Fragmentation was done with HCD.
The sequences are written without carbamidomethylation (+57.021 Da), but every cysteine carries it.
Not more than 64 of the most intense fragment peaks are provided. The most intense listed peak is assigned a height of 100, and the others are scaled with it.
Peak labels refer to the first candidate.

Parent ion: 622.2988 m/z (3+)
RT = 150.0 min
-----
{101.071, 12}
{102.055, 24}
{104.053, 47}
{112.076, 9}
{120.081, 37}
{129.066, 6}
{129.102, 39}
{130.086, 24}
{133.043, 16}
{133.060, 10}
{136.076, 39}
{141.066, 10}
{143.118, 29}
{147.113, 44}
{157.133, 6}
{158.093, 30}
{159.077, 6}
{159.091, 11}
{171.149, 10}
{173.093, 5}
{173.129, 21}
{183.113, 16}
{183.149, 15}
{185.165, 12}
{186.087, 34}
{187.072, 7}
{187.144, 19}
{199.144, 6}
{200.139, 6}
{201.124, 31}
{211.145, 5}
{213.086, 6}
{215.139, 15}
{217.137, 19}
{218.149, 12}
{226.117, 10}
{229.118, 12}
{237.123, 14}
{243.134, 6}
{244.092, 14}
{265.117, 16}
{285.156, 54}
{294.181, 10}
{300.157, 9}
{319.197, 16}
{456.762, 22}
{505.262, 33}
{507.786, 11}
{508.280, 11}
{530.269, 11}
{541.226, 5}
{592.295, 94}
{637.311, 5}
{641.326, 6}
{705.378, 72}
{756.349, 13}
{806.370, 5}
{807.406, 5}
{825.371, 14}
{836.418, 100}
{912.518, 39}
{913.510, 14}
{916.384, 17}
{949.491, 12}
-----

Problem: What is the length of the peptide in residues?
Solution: Number of residues: 18.

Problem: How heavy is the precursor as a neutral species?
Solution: 1863.875 Da, i.e. (m/z − 1.00728) × 3.

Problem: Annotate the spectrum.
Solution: 147.113 -> y1, 218.149 -> y2, 319.197 -> y3, 505.262 -> y5, 592.295 -> y6, 705.378 -> y7, 836.418 -> y8, 186.087 -> b2, 285.156 -> b3, 641.326 -> b7, 756.349 -> b8, 916.384 -> b9, 129.102 -> y1-18, 130.086 -> y1-17, 200.139 -> y2-18, 201.124 -> y2-17, 158.093 -> a2, 101.071 -> int(GA-28), 129.066 -> int(GA), 159.077 -> int(AD-28), 173.093 -> int(TA), 187.072 -> int(AD), 229.118 -> int(LD), 244.092 -> int(DGA), 102.055 -> imm(E), 104.053 -> imm(M), 133.043 -> imm(C(cam))

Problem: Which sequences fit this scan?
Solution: NAVLDGADCIMLSGETAK 0.99

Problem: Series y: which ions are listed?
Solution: y1, y2, y3, y5, y6, y7 and y8.

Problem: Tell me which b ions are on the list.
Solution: b2, b3, b7, b8 and b9.